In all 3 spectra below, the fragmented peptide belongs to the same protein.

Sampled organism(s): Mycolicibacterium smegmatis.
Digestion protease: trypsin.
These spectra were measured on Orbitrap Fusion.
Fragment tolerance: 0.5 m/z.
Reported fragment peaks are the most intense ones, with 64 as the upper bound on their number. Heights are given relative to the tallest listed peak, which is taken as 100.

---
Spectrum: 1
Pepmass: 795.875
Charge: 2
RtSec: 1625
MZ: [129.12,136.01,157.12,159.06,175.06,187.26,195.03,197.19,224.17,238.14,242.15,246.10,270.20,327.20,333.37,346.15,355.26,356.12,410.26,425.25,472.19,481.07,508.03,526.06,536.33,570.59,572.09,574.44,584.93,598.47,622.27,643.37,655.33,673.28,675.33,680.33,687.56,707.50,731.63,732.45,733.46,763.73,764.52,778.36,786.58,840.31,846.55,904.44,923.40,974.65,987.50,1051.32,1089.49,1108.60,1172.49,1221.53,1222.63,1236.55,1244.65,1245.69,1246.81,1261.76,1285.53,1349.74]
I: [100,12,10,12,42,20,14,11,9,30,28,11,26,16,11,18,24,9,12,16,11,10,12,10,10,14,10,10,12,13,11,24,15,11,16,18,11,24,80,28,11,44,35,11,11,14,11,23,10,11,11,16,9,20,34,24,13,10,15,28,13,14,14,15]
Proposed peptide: IKLGQM(ox)C(cam)TAM(ox)SYR
P(correct): 98%
Could also be: nothing close
Peaks accounted for: 175.06 -> y1, 242.15 -> b2, 643.37 -> y5, 355.26 -> b3, 904.44 -> y7, 425.25 -> y3, 327.20 -> a3, 1051.32 -> y8, 675.33 -> y11(2+), 1349.74 -> y11, 136.01 -> imm(Y), 687.56 -> b6, 1236.55 -> y10 or b11-NH3, 157.12 -> y1-H2O, 572.09 -> y4, 224.17 -> b2-H2O

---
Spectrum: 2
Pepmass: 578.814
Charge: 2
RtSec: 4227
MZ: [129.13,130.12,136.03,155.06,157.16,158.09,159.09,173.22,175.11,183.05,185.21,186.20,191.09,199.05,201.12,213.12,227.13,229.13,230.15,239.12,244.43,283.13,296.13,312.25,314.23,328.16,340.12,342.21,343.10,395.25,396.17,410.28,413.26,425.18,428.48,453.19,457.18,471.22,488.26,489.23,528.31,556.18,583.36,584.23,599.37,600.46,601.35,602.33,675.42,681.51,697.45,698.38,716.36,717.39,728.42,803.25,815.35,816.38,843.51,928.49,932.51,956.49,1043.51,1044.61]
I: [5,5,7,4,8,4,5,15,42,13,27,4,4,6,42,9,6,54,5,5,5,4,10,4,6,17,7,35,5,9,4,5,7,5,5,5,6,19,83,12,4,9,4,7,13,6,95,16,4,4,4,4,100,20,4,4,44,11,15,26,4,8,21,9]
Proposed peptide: LDLVDIPTDR
P(correct): 99%
Could also be: nothing close
Peaks accounted for: 716.36 -> y6, 601.35 -> y5, 488.26 -> y4, 229.13 -> b2, 815.35 -> y7, 175.11 -> y1, 201.12 -> a2, 342.21 -> b3, 928.49 -> y8, 1043.51 -> y9, 717.39 -> y6 M+1, 471.22 -> y4-NH3, 602.33 -> y5 M+1, 489.23 -> y4 M+1, 816.38 -> y7 M+1, 556.18 -> b5, 1044.61 -> y9 M+1, 157.16 -> y1-H2O, 413.26 -> a4, 584.23 -> y5-NH3, 314.23 -> a3, 583.36 -> y5-H2O, 528.31 -> a5

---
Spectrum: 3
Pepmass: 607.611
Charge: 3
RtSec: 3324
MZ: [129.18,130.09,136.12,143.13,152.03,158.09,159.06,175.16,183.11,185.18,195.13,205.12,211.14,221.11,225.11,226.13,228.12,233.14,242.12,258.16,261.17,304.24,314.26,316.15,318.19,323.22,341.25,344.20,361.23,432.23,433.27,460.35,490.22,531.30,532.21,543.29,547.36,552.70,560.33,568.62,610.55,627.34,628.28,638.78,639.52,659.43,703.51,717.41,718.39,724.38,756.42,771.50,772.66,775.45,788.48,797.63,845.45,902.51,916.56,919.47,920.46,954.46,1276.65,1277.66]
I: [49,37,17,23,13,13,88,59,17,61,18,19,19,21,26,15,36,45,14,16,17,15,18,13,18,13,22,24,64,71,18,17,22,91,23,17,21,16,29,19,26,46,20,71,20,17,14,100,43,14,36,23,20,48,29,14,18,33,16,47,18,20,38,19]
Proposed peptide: VQM(ox)GIGGGWYEHEWR
P(correct): 99%
Could also be: nothing close
Peaks accounted for: 159.06 -> imm(W), 432.23 -> b4, 638.78 -> y10(2+), 361.23 -> y2, 175.16 -> y1, 919.47 -> y6, 627.34 -> y4, 1276.65 -> y10, 756.42 -> y5, 228.12 -> b2, 902.51 -> b9, 788.48 -> y13-H2O(2+), 610.55 -> y9(2+), 344.20 -> y2-NH3, 490.22 -> y3, 628.28 -> y4 M+1, 1277.66 -> y10 M+1, 211.14 -> b2-NH3, 920.46 -> y6 M+1, 314.26 -> y4(2+), 433.27 -> b4 M+1, 136.12 -> imm(Y), 659.43 -> b7, 460.35 -> y6(2+), 797.63 -> y13(2+), 158.09 -> y1-NH3

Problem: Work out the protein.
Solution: Luciferase-like protein (MSMEI_5564, I7GFN4).

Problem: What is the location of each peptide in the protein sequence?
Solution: LDLVDIPTDR (13-22), IKLGQMCTAMSYR (77-89), VQMGIGGGWYEHEWR (109-123).

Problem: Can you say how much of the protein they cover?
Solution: That is 38 of 330 residues, so 12%.